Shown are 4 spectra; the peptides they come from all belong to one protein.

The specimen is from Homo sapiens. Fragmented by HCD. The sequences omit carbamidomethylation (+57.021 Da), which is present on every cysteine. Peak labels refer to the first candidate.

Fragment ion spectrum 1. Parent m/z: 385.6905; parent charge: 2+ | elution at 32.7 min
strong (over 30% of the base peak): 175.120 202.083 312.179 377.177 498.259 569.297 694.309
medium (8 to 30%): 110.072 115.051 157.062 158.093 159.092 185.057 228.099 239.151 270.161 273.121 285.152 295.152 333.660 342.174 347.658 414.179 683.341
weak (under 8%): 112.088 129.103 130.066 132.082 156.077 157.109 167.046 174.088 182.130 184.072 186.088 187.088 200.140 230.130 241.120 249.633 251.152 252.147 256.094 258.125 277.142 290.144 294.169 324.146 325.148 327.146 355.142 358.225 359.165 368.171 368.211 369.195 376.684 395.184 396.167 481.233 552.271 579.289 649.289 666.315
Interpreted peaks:
| m/z | ion |
|---|---|
| 175.120 | y1 |
| 312.179 | y2 |
| 498.259 | y3 |
| 569.297 | y4 |
| 285.152 | y4(2+) |
| 683.341 | y5 |
| 342.174 | y5(2+) |
| 202.083 | b2 |
| 273.121 | b3 |
| 157.109 | y1-H2O |
| 158.093 | y1-NH3 |
| 294.169 | y2-H2O |
| 295.152 | y2-NH3 |
| 481.233 | y3-NH3 |
| 552.271 | y4-NH3 |
| 666.315 | y5-NH3 |
| 333.660 | y5-NH3(2+) |
| 184.072 | b2-H2O |
| 185.057 | b2-NH3 |
| 256.094 | b3-NH3 |
| 174.088 | a2 |
| 376.684 | precursor-H2O(2+) |
| 377.177 | precursor-NH3(2+) |
| 186.088 | internal NA |
| 230.130 | internal AW-CO |
| 258.125 | internal AW |
| 324.146 | internal WH |
| 395.184 | internal AWH |
| 110.072 | imm H |
| 112.088 | imm R-NH3 |
| 159.092 | imm W |
Possible peptides:
1. SNAWHR | 99%

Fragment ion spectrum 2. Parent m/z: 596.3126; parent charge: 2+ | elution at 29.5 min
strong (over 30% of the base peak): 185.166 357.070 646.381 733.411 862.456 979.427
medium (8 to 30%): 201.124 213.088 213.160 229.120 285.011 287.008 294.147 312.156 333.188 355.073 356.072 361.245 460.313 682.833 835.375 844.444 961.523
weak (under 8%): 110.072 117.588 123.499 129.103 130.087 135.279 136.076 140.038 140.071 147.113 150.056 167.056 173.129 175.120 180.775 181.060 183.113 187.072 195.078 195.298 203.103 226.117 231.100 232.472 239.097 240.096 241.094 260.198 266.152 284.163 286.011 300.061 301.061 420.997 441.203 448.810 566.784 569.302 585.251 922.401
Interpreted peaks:
| m/z | ion |
|---|---|
| 147.113 | y1 |
| 260.198 | y2 |
| 361.245 | y3 |
| 460.313 | y4 |
| 646.381 | y6 |
| 733.411 | y7 |
| 862.456 | y8 |
| 961.523 | y9 |
| 231.100 | b2 |
| 129.103 | y1-H2O |
| 130.087 | y1-NH3 |
| 844.444 | y8-H2O |
| 213.088 | b2-H2O |
| 312.156 | b3-H2O |
| 441.203 | b4-H2O |
| 585.251 | b6-H2O |
| 203.103 | a2 |
Possible peptides:
1. ETVESGEVTIK | 99%

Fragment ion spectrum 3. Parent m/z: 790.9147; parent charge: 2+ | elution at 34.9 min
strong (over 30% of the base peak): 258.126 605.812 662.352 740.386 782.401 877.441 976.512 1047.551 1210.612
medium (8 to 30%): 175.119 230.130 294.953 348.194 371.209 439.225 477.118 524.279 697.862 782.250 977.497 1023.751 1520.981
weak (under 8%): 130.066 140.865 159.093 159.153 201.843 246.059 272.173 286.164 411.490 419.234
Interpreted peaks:
| m/z | ion |
|---|---|
| 175.119 | y1 |
| 740.386 | y6 |
| 877.441 | y7 |
| 439.225 | y7(2+) |
| 976.512 | y8 |
| 1047.551 | y9 |
| 524.279 | y9(2+) |
| 1210.612 | y10 |
| 605.812 | y10(2+) |
| 662.352 | y11(2+) |
| 258.126 | b2 |
| 371.209 | b3 |
| 230.130 | a2 |
| 782.401 | precursor-NH3(2+) |
| 348.194 | internal ALY |
| 419.234 | internal ALYA |
| 159.093 | imm W |
Possible peptides:
1. WALYAVHNQSHVR | 99%

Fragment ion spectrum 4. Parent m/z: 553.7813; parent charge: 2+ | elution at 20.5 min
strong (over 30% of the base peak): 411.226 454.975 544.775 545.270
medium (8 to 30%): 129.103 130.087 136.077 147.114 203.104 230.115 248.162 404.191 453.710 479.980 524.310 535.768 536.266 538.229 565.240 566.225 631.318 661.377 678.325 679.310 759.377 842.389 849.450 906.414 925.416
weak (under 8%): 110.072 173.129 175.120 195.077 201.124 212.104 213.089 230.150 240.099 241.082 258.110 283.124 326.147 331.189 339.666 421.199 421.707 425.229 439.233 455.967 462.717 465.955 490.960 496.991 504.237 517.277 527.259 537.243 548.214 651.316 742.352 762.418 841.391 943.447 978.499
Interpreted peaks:
| m/z | ion |
|---|---|
| 147.114 | y1 |
| 248.162 | y2 |
| 411.226 | y3 |
| 524.310 | y4 |
| 661.377 | y5 |
| 331.189 | y5(2+) |
| 762.418 | y6 |
| 849.450 | y7 |
| 425.229 | y7(2+) |
| 978.499 | y8 |
| 258.110 | b2 |
| 129.103 | y1-H2O |
| 130.087 | y1-NH3 |
| 230.150 | y2-H2O |
| 240.099 | b2-H2O |
| 241.082 | b2-NH3 |
| 565.240 | b5-H2O |
| 566.225 | b5-NH3 |
| 283.124 | b5-H2O(2+) |
| 678.325 | b6-H2O |
| 679.310 | b6-NH3 |
| 339.666 | b6-H2O(2+) |
| 841.391 | b7-H2O |
| 421.199 | b7-H2O(2+) |
| 230.115 | a2 |
| 544.775 | precursor-H2O(2+) |
| 545.270 | precursor-NH3(2+) |
| 326.147 | internal STH |
| 439.233 | internal STHI |
| 110.072 | imm H |
| 136.077 | imm Y |
Possible peptides:
1. QESTHIYTK | 99%

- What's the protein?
  Sulfite oxidase, mitochondrial (SUOX, P51687).

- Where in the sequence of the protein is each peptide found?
  QESTHIYTK (79-87), WALYAVHNQSHVR (137-149), ETVESGEVTIK (436-446), SNAWHR (533-538).

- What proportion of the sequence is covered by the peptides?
  Together they cover 39 out of 545 residues (7%).